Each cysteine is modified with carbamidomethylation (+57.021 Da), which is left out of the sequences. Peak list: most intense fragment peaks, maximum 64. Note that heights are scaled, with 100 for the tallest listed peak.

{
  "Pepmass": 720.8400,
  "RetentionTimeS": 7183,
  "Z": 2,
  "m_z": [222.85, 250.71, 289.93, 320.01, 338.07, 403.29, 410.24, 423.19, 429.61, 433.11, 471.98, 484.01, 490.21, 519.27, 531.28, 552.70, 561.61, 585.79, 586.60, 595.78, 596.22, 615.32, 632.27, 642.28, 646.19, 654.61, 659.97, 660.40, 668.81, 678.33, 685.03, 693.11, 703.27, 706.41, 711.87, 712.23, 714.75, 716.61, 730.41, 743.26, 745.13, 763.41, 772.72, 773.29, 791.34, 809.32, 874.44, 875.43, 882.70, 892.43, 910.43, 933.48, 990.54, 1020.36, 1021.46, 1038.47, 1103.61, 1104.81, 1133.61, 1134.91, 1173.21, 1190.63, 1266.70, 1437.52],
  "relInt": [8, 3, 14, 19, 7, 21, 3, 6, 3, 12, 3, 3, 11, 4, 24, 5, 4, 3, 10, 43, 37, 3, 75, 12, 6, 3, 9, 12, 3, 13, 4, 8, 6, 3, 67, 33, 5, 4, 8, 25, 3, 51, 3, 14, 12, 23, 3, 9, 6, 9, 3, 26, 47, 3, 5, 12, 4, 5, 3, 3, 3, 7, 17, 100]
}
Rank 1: SYSIGGLMTQLDR (0.99)
Modifications: none | Molecular formula: C61H101N17O21S | Monoisotopic mass: 1439.7079 Da | Intensity explained: 58% | Cleavages seen: 9 of 12 | Protein: HdlA7: heterodisulfide reductase-like protein, iron-sulfur subunit (hdlA7, K0NPG0) | Measured neutral mass: 1439.665 Da
Peak labels: 403.29 y3, 531.28 y4, 632.27 y5, 763.41 y6, 933.48 y8, 990.54 y9, 1103.61 y10, 1190.63 y11, 595.78 y11 2+, 338.07 b3, 678.33 b7, 809.32 b8, 910.43 b9, 1038.47 b10, 1266.70 b12, 615.32 y5-NH3, 320.01 b3-H2O, 433.11 b4-H2O, 490.21 b5-H2O, 660.40 b7-H2O, 791.34 b8-H2O, 892.43 b9-H2O, 1021.46 b10-NH3, 1133.61 b11-H2O, 423.19 a4, 711.87 parent-H2O 2+

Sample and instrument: Biological source: Desulfobacula toluolica Tol2. Sample details: strain: Tol2; material: cells. The digestion used trypsin. Which instrument? Bruker Daltonics amaZon series. Expect fragment mass errors of up to 0.5 m/z.